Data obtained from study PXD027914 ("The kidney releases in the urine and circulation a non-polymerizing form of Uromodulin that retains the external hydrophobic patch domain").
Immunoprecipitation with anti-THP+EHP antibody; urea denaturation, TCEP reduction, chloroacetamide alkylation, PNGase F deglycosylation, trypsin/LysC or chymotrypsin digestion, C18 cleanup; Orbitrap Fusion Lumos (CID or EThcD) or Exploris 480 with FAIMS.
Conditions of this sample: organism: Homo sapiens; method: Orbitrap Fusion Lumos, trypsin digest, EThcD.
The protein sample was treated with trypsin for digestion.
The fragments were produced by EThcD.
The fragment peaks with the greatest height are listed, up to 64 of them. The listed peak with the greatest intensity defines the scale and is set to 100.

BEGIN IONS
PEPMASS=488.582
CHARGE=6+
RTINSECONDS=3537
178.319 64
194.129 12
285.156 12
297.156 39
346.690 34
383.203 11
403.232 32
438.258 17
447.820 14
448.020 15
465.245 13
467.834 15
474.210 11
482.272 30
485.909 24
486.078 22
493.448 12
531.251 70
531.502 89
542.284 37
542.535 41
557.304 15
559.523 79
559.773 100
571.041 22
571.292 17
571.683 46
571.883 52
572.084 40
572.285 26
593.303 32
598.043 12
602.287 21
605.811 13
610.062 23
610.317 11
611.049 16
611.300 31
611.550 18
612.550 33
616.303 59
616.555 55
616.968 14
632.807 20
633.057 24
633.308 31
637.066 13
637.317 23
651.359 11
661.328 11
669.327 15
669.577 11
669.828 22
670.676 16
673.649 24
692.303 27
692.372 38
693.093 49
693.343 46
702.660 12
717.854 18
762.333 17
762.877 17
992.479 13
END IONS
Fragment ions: b5++ = 297.156 | b6++ = 346.690 | c3 = 383.203 | b7++ = 403.232 | b4 = 465.245 | c4 = 482.272 | b5 = 593.303 | z10++ = 602.287 | z16+++ = 616.303 | c19+++ = 670.676 | z18+++ = 673.649 | b6 = 692.372 | z19+++ = 702.660 | z6 = 762.333 | z13++ = 762.877
Candidates, best first: {"HVEVQVLSDGQGHAIHLGDRDC[+57.0215]SLQR": "90%"}
PTMs: carbamidomethylation on C22
Molecular formula: C121H196N42O41S
Calculated mass: 2925.4264 Da
Backbone bonds with an ion: 11 of 25
Precursor neutral mass: 2925.448 Da
Order not fixed by the main ion series: H1-E3, D9-G10, Q11-H13, A14-H16, L17-D19, D21-R26